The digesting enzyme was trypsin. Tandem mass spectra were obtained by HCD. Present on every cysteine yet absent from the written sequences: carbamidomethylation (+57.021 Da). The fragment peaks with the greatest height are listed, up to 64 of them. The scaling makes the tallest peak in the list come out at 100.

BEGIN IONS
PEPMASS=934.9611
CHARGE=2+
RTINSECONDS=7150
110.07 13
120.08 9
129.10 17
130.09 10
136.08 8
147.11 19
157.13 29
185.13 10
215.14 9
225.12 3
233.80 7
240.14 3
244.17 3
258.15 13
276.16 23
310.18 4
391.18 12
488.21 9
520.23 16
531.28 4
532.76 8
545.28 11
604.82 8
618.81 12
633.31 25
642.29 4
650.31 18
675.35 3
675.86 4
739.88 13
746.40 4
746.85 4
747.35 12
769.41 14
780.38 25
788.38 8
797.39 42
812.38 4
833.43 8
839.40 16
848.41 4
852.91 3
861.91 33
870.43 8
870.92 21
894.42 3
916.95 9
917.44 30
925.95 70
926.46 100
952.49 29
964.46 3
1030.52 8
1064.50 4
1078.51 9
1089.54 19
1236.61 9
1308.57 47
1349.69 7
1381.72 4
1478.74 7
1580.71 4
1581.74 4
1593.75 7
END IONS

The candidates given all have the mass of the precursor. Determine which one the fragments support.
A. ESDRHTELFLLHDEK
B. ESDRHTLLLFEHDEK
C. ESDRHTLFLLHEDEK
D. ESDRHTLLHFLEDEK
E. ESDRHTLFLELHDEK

D, sequence ESDRHTLLHFLEDEK.

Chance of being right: 0.99
Labelled peaks: 110.07 is immonium H, 120.08 is immonium F, 129.10 is y1-H2O, 130.09 is y1-NH3, 147.11 is y1, 215.14 is int TL, 258.15 is y2-H2O, 276.16 is y2, 391.18 is y3, 488.21 is b4, 520.23 is y4, 545.28 is b9^2+, 618.81 is b10^2+, 633.31 is y5, 675.35 is b11^2+, 675.86 is b11^2+ M+1, 739.88 is b12^2+, 769.41 is y12^2+, 780.38 is y6, 788.38 is b13-H2O^2+, 797.39 is b13^2+, 839.40 is b7, 852.91 is b14-H2O^2+, 861.91 is b14^2+, 870.43 is y14^2+, 917.44 is y7, 925.95 is precursor-H2O^2+, 926.46 is precursor-NH3^2+, 952.49 is b8, 1030.52 is y8, 1089.54 is b9, 1236.61 is b10, 1349.69 is b11, 1381.72 is y11, 1478.74 is b12, 1593.75 is b13